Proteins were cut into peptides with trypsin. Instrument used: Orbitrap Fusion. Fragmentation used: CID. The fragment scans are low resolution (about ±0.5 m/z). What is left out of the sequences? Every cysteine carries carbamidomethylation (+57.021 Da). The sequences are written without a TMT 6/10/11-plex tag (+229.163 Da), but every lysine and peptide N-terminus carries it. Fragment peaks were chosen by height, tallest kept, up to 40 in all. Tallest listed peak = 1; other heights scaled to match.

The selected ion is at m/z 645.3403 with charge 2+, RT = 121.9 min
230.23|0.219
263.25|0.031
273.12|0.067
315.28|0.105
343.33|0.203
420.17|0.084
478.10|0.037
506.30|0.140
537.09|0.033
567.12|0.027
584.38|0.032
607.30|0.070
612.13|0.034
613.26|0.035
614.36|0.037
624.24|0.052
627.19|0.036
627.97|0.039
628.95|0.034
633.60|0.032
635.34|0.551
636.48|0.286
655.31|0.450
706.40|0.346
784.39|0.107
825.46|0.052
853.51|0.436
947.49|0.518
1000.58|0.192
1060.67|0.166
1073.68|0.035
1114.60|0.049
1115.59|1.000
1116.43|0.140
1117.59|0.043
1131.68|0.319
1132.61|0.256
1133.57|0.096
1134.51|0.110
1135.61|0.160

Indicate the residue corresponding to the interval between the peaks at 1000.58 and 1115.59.
Taking the difference yields 115.01, in agreement with aspartate (D), residue mass 115.03.

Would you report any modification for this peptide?
No modifications to list.

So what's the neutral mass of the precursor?
1288.666 Da, which is the difference m/z − 1.00728 multiplied by 2.

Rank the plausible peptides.
LYEAFFDR
Estimated confidence: 99%
Alternative assignments: -

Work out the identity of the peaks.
[(1115.59, "b7"), (635.34, "b3"), (947.49, "y7"), (655.31, "y5"), (853.51, "b5"), (706.40, "b4"), (343.33, "b1"), (1000.58, "b6"), (506.30, "b2"), (1116.43, "b7 isotope"), (784.39, "y6"), (315.28, "a1"), (420.17, "y3-NH3"), (607.30, "a3"), (273.12, "y2-NH3"), (825.46, "a5"), (584.38, "y4")]

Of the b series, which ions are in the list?
b1, b2, b3, b4, b5, b6 and b7.

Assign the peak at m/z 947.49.
What appears at m/z 947.49 is y7, namely the last 7 residues (YEAFFDR), charge 1+.

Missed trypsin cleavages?
Count: 0.